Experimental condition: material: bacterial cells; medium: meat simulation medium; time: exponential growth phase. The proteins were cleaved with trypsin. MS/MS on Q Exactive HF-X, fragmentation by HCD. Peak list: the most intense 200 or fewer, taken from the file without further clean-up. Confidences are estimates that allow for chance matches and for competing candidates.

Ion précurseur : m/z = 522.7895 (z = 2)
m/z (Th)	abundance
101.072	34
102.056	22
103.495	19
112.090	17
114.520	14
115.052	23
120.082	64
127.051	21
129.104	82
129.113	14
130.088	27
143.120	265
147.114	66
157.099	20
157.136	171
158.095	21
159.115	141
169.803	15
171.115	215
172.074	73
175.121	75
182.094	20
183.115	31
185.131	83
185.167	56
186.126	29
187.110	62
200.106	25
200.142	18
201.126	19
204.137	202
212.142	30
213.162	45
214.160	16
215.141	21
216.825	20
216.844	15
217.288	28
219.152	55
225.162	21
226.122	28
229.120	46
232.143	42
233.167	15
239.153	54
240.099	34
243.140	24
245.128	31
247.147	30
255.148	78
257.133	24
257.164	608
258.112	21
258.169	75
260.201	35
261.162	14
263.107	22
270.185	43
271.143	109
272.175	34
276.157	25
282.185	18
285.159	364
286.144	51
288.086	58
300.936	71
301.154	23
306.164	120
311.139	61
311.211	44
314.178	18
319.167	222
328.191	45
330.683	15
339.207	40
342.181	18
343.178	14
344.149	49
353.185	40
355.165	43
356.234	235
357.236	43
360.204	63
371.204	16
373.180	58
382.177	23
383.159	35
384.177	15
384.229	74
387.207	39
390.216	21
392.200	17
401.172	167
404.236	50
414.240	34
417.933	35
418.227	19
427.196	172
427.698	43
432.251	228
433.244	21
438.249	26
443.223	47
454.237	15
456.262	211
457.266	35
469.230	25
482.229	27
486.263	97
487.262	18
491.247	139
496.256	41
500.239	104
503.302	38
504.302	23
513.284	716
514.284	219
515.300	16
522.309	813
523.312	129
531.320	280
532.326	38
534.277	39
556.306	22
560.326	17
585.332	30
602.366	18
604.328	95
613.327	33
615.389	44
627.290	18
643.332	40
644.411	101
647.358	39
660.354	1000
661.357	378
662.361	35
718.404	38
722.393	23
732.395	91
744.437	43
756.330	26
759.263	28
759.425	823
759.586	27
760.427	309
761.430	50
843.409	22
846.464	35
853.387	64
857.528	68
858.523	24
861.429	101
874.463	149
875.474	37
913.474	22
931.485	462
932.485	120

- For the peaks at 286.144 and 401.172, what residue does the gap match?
  The gap comes to 115.028. The residue that fits is aspartate (D), residue mass 115.027.

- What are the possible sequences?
  LGDDIVIDGK 99%

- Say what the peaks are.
  129.104 -> y(1)-H2O+, 130.088 -> y(1)-NH3+, 143.120 -> a(2)+, 147.114 -> y(1)+, 171.115 -> b(2)+, 186.126 -> y(2)-H2O+, 187.110 -> y(2)-NH3+, 204.137 -> y(2)+, 286.144 -> b(3)+, 288.086 -> internal GDD, 301.154 -> y(3)-H2O+, 319.167 -> y(3)+, 328.191 -> internal DIV, 344.149 -> internal DDI, 383.159 -> b(4)-H2O+, 401.172 -> b(4)+, 414.240 -> y(4)-H2O+, 432.251 -> y(4)+, 531.320 -> y(5)+, 532.326 -> y(5)+ iso1, 585.332 -> a(6)+, 613.327 -> b(6)+, 644.411 -> y(6)+, 874.463 -> y(8)+, 875.474 -> y(8)+ iso1, 913.474 -> y(9)-H2O+, 931.485 -> y(9)+, 932.485 -> y(9)+ iso1
Likely co-fragmented peptide: GGGIVFGPSPR, 2+, precursor 522.29. Ions: 115.052 -> b(2)+, 172.074 -> b(3)+, 175.121 -> y(1)+, 272.175 -> y(2)+, 285.159 -> b(4)+, 384.229 -> b(5)+, 456.262 -> y(4)+, 513.284 -> y(5)+, 660.354 -> y(6)+, 759.425 -> y(7)+